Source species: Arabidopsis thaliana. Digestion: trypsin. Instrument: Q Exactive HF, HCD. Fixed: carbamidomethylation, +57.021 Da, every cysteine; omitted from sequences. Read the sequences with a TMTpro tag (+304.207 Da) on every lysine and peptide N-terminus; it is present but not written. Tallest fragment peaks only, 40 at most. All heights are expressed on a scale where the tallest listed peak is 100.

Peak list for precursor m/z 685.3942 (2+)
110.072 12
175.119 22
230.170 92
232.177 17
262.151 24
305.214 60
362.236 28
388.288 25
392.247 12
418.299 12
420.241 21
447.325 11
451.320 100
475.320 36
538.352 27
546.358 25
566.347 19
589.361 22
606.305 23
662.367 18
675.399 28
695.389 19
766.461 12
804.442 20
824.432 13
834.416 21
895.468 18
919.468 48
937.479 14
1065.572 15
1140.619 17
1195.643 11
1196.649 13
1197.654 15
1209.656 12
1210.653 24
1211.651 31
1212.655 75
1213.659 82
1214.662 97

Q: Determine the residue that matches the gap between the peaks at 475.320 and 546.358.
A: With a residue mass of 71.037, alanine (A) matches the gap of 71.038.

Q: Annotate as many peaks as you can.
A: y(1) +K at 451.320; y(2) +D at 566.347; y(3) +E at 695.389; y(4) +E at 824.432; y(5) +A at 895.468; b(1) +G at 362.236; b(2) +L at 475.320; b(3) +A at 546.358; b(4) +E at 675.399; b(5) +E at 804.442; b(6) +D at 919.468; a(2) at 447.325; cleaved tag at 305.214

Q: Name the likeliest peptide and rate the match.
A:
1) GLAEEDK 99%

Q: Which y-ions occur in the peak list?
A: y1, y2, y3, y4 and y5.

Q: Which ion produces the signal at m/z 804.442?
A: m/z 804.442: b(5), the first 5 residues (GLAEE), charge 1+.

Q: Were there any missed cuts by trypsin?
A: The peptide contains none.